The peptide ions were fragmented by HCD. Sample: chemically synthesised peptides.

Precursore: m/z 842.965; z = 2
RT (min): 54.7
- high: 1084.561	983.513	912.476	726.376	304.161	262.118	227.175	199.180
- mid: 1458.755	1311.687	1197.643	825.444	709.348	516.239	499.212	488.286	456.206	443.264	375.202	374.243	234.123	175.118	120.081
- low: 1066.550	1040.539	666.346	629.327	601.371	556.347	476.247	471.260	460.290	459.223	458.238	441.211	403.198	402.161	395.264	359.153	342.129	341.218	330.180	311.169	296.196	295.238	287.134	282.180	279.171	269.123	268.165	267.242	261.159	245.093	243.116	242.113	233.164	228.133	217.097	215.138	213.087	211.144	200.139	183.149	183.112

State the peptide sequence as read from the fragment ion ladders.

Precursor record: m/z 842.965 | charge 2+ | neutral mass 1683.915 Da.

y ladder, starting at 19.018 for water plus a proton, read from the C-terminus:
y1 175.118: +156.100 = R
y2 304.161: +129.043 = E
y4 516.239: +212.078 = a gap that fits D + P (order open)
y5 629.327: +113.088 = L/I
y6 726.376: +97.049 = P
y7 825.444: +99.068 = V
y8 912.476: +87.032 = S
y9 983.513: +71.037 = A
y10 1084.561: +101.048 = T
y11 1197.643: +113.082 = L/I
y12 1311.687: +114.044 = N
y13 1458.755: +147.068 = F
The gap from the last y ion to the whole peptide (MH+) is 226.17, which corresponds to possibly L/I + L/I

b-ion series, N-terminus onward, starting at 1.007 (a proton):
b2 227.175: +226.168 = possibly L/I + L/I
b3 374.243: +147.068 = F
b4 488.286: +114.043 = N
b5 601.371: +113.085 = L/I

These steps get as far as (226.168 Da)FNLTASVPL(212.078 Da)ER, leaving the gaps open. Leu and Ile weigh the same, so both are written L.

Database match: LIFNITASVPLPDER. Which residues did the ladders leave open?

LI weighs 226.168, for the gap of 226.168.
PD weighs 212.080, for the gap of 212.078.
Total: 1683.920 Da calculated, 1683.915 Da from the precursor.

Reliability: high
Peak identities:
m/z 120.081: immonium F
m/z 175.118: y1+
m/z 183.149: int(PL-CO)
m/z 199.180: a2+
m/z 200.139: int(NI-CO)
m/z 211.144: int(PL)
m/z 213.087: int(PD)
m/z 215.138: int(IT)
m/z 227.175: b2+
m/z 228.133: int(NI)
m/z 233.164: int(IF-CO)
m/z 234.123: int(FN-CO)
m/z 261.159: int(IF)
m/z 262.118: int(FN)
m/z 287.134: y2-NH3+
m/z 304.161: y2+
m/z 342.129: int(PDE)
m/z 374.243: b3+
m/z 375.202: int(IFN)
m/z 402.161: y3-NH3+
m/z 460.290: a4+
m/z 471.260: b4-NH3+
m/z 476.247: int(FNIT)
m/z 488.286: b4+
m/z 499.212: y4-NH3+
m/z 516.239: y4+
m/z 601.371: b5+
m/z 629.327: y5+
m/z 709.348: y6-NH3+
m/z 726.376: y6+
m/z 825.444: y7+
m/z 912.476: y8+
m/z 983.513: y9+
m/z 1066.550: y10-H2O+
m/z 1084.561: y10+
m/z 1197.643: y11+
m/z 1311.687: y12+
m/z 1458.755: y13+